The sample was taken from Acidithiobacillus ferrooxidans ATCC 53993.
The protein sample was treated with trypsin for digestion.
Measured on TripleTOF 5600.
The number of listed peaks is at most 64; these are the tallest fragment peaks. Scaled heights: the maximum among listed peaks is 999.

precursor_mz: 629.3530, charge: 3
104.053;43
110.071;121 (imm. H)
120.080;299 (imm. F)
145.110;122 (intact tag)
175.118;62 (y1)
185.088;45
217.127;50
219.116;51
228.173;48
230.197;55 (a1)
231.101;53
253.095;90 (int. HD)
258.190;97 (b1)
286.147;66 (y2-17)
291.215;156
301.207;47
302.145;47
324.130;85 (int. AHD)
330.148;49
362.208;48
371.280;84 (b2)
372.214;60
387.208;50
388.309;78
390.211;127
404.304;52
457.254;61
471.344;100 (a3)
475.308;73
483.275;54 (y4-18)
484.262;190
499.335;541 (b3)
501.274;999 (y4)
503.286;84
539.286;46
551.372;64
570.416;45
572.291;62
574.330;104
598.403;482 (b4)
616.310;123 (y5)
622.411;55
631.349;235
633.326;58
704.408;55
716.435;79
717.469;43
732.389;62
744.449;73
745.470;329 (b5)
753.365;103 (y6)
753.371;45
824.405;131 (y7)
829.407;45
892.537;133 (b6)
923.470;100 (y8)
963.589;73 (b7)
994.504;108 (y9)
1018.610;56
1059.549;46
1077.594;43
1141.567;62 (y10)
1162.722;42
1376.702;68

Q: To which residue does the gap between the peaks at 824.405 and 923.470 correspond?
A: Spacing 99.065 -> valine (V), residue mass 99.068.

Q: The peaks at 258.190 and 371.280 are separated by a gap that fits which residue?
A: The interval measures 113.090 and matches leucine or isoleucine (L/I), residue mass 113.084.

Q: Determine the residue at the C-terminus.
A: It is arginine (R).

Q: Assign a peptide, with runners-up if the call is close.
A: (+144.10)-LLQVFFAVAHDPTQR
Match confidence: 99%
Other possibilities: none

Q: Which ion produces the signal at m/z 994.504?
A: The ion y9 gives the peak at m/z 994.504; it corresponds to the last 9 residues (AVAHDPTQR), charge 1+.

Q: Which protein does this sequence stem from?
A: Peptide methionine sulfoxide reductase MsrA (msrA, A0A2W1K2W8), residues 86 to 100.